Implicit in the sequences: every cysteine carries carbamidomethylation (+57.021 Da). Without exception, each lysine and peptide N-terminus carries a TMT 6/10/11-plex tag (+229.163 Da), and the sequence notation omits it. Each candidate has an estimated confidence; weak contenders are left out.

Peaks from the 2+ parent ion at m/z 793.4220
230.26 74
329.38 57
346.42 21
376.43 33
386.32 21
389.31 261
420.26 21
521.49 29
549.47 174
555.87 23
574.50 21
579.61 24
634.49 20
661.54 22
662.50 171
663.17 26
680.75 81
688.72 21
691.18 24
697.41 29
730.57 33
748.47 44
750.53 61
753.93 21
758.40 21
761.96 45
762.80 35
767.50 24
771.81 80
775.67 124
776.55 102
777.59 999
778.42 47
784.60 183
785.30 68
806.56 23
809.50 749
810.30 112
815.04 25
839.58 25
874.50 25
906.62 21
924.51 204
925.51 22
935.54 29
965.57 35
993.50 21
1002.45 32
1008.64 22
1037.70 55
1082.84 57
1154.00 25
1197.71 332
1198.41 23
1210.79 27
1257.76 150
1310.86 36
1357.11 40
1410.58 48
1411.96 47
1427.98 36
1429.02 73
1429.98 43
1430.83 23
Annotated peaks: y3 +LTR = 389.31, y7 = 809.50, y8 +N[Deamidated] = 924.51, y9 +I = 1037.70, y11 +GY = 1257.76, b1 +V = 329.38, b2 +G = 386.32, b3 +Y = 549.47, b4 +I = 662.50, b5 +N[Deamidated] = 777.59, b7 +GT = 935.54, b8 +F = 1082.84, b9 +D = 1197.71, b10 +L = 1310.86, b11 +T = 1411.96, y8-H2O = 906.62, a3 = 521.49, a6 = 806.56, precursor-H2O^2 = 784.60, b5 13C = 778.42, y7 13C = 810.30, y8 13C = 925.51
Proposed peptide: VGYIN[Deamidated]GTFDLTR, probable
Calculated monoisotopic mass: 1584.8351 Da
Mass error: -3.5 ppm
Share of listed intensity explained: 70%
Backbone bonds with an ion: 10 of 11
Taxon: Mus musculus
Order not fixed by the main ion series: G6-T7

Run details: Sample species: Mus musculus. Sample conditions: strain: Diversity Outbred; material: heart; mixed in run: 10 mice of ages 6, 12 and 18 months, both sexes. Proteins were digested with trypsin. Peptides were fragmented with CID and the spectra were recorded on Orbitrap Fusion. The fragment scans are low resolution (about ±0.5 m/z).